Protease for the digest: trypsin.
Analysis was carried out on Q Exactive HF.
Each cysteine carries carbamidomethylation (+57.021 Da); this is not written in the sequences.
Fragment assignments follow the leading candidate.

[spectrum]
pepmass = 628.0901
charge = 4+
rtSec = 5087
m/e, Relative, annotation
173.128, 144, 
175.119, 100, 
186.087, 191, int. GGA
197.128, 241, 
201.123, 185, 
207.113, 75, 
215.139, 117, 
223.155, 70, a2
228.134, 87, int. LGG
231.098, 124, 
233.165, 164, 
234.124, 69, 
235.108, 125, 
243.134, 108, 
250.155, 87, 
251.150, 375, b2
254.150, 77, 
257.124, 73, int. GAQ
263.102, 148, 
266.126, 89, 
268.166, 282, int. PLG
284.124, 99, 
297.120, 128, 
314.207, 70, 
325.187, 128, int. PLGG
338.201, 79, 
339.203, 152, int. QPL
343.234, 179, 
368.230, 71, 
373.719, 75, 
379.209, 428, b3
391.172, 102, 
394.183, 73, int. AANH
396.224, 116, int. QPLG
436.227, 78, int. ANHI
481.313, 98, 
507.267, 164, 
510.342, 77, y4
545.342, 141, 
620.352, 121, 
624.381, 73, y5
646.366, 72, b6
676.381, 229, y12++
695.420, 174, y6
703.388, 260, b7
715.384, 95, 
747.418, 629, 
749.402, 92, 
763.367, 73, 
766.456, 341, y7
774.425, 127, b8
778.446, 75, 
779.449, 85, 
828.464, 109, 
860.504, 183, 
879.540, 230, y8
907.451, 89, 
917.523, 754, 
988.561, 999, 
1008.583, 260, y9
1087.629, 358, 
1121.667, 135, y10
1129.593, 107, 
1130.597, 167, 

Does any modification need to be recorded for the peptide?
Negative.

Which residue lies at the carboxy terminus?
The residue is lysine (K).

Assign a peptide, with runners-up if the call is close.
IHQPLGGAQGQATEIEIAANHILK (prob. 99%)

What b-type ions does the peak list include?
b2, b3, b6, b7 and b8.

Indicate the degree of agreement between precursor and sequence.
Calculated m/z 628.0935 implies an error of -5.4 ppm.

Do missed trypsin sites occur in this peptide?
None were missed.